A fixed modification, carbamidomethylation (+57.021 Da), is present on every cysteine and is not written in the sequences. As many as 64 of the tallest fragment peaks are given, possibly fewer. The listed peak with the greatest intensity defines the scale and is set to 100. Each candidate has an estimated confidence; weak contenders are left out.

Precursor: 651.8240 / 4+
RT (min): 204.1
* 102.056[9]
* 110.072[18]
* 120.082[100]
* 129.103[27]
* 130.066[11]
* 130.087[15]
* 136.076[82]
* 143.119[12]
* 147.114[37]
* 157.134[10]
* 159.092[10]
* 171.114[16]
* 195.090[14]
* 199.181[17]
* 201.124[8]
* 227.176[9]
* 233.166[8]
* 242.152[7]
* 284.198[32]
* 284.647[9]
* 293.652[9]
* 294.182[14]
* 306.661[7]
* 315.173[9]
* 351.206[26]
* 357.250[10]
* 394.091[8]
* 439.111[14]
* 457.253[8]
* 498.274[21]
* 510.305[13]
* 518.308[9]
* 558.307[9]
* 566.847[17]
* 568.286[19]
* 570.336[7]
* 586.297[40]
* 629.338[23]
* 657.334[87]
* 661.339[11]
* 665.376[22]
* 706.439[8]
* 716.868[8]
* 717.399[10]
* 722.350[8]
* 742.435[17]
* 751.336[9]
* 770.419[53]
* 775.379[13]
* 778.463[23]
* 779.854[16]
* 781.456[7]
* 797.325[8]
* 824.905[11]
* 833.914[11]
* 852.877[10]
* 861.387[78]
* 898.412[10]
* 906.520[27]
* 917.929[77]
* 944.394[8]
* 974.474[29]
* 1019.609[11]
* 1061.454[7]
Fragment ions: 147.114: y1+ | 294.182: y2+ | 351.206: y3+ | 498.274: y4+ | 661.339: y5+ | 775.379: y6+ | 779.854: y12++ | 861.387: y13++ | 917.929: y14++ | 974.474: y15++ | 586.297: b5+ | 293.652: b5++ | 657.334: b6+ | 770.419: b7+ | 716.868: b12++ | 833.914: b14++ | 129.103: y1-H2O+ | 130.087: y1-NH3+ | 852.877: y13-NH3++ | 568.286: b5-H2O+ | 284.647: b5-H2O++ | 824.905: b14-H2O++ | 629.338: a6+ | 199.181: internal-II-CO | 227.176: internal-II | 120.082: Imm-F | 136.076: Imm-Y
Ranking:
* DRLNSAIIYDRDFSYNYFGFK	99%
Precursor mass error: +8.6 ppm | Cleavages seen: 13 of 20 | Species: Homo sapiens | Observed mass: 2603.267 Da | Order not fixed by the main ion series: D1-S5, D10-D12, F13-S14

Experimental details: Source organism: Homo sapiens. Conditions of this sample: material: cell line; clinical group: cervical cancer; strain: ME180. Enzyme used for proteolysis: trypsin. Fragmentation: HCD.